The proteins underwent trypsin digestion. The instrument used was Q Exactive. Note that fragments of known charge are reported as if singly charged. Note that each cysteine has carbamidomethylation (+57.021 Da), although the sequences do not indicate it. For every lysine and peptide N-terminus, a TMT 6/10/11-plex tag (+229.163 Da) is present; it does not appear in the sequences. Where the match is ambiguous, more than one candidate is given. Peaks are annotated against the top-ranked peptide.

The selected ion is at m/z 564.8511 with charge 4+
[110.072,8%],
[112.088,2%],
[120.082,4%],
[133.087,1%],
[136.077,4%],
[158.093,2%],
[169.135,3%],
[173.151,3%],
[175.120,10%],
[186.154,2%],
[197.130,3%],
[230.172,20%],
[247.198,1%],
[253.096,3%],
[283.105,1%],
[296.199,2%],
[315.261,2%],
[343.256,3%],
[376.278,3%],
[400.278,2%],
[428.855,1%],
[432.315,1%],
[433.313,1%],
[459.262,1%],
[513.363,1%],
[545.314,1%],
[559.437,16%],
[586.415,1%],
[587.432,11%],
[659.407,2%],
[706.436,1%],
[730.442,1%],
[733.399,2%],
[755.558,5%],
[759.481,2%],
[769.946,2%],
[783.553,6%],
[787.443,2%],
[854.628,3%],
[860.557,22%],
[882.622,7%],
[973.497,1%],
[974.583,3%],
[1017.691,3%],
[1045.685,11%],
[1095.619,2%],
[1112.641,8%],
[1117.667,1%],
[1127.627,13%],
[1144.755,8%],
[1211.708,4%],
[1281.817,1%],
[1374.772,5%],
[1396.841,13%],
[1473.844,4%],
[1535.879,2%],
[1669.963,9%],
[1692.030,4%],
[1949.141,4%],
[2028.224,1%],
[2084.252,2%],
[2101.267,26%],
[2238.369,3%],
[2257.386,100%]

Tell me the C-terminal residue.
Arginine (R).

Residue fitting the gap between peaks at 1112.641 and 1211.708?
The separation is 99.067, consistent with valine (V) at residue mass 99.068.

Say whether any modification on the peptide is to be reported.
Negative.

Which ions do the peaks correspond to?
175.120 [y1+ +R]; 860.557 [y6+]; 1112.641 [y8+ +HD]; 1211.708 [y9+ +V]; 1374.772 [y10+ +Y]; 1473.844 [y11+ +V]; 1669.963 [y13+ +PV]; 587.432 [b1+ +K]; 783.553 [b3+ +PV]; 882.622 [b4+ +V]; 1045.685 [b5+ +Y]; 1144.755 [b6+ +V]; 1281.817 [b7+ +H]; 1396.841 [b8+ +D]; 158.093 [y1-NH3+]; 659.407 [y4-NH3+]; 730.442 [y5-NH3+]; 1095.619 [y8-NH3+]; 559.437 [a1+]; 755.558 [a3+]; 854.628 [a4+]; 1017.691 [a5+]; 296.199 [int(PVV)]; 459.262 [int(PVVY)]; 110.072 [Imm-H]; 112.088 [Imm-R-NH3]; 136.077 [Imm-Y]; 230.172 [intact tag]

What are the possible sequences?
#1 KPVVYVHDLASGKR (99%)

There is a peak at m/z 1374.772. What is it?
The peak at m/z 1374.772 is y10+: the last 10 residues (YVHDLASGKR), charge 1+.